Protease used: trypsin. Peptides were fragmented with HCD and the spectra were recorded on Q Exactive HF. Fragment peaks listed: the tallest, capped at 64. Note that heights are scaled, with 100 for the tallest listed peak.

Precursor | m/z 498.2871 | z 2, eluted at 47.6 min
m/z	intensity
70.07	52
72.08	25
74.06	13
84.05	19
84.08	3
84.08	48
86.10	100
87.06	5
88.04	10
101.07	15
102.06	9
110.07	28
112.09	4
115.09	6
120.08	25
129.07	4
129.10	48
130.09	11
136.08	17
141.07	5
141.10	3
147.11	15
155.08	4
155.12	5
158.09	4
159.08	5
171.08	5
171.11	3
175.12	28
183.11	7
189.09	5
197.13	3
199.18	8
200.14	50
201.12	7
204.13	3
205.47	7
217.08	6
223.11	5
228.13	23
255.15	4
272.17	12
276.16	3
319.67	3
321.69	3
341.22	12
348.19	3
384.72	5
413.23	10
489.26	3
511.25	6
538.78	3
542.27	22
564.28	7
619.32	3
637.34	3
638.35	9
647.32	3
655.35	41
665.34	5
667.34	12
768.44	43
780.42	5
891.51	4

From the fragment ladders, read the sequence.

Charge 2+ and m/z 498.2871 put the neutral mass of the precursor at 994.560 Da.

y ladder, starting at 19.018 for water plus a proton, read from the C-terminus:
y1 175.12: +156.10 = R
y2 276.16: +101.04 = T
y3 413.23: +137.07 = H
y4 542.27: +129.04 = E
y5 655.35: +113.08 = L/I
y6 768.44: +113.09 = L/I
Last y ion to MH+: 227.13 = possibly A + R, or L/I + N, or Q + V

For the b series, read from the N-terminus and start from a proton (1.007):
b2 228.13: +227.12 = possibly A + R, or L/I + N, or Q + V
b3 341.22: +113.09 = L/I

So far the sequence reads [227.12]LLEHTR, with masses in place of the unread parts. Leu and Ile weigh the same, so both are written L.

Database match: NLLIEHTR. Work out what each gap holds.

NL accounts for the 227.12 gap (calc. 227.127).
Calculated mass 994.556 Da; observed 994.560 Da.

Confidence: confident
Explained peaks:
ion	m/z
imm. L/I	86.10
a2	200.14
y6	768.44
y5	655.35
imm. H	110.07
y1	175.12
b2	228.13
y4	542.27
imm. E-H2O	84.05
imm. T	74.06
b3	341.22
y3	413.23
imm. E	102.06
y6++	384.72
a1	87.06
y1-NH3	158.09
imm. R-NH3	112.09
y5-H2O	637.34
y2	276.16